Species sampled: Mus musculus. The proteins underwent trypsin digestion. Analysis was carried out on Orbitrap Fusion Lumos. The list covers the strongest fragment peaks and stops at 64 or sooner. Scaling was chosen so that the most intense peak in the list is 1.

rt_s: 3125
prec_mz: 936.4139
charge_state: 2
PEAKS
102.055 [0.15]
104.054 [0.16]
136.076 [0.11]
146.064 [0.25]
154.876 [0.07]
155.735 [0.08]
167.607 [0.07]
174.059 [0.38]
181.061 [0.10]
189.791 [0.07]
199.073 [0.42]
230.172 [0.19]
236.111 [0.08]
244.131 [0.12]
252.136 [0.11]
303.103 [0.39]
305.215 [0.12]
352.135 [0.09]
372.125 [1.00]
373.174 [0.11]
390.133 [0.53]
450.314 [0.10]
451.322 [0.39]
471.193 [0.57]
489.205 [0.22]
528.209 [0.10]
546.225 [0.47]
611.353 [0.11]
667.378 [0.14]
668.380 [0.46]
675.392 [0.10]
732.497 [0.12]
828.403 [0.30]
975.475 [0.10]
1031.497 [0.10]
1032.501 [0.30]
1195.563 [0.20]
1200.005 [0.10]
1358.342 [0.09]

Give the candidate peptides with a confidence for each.
[Acetyl]-MESVGMYGFC[Carbamidomethyl]GC[Carbamidomethyl]K[TMTpro] (99%)

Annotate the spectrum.
mz,ion
102.06,E immonium
104.05,M immonium
136.08,Y immonium
146.06,a1
174.06,b1
244.13,int. SVG
303.10,b2
305.22,cleaved tag
352.14,int. GMY
372.13,b3-H2O
373.17,int. ESVG
390.13,b3
451.32,y1
471.19,b4-H2O
489.21,b4
528.21,b5-H2O
546.23,b5
611.35,y2
668.38,y3
828.40,y4
975.48,y5
1032.50,y6
1195.56,y7

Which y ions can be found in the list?
y1, y2, y3, y4, y5, y6 and y7.

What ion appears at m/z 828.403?
Peak m/z 828.403 -> y4: the last 4 residues (CGCK), charge 1+.

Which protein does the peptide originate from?
Heat shock protein 12A (Hspa12a, A0A494B917), residues 2 to 14.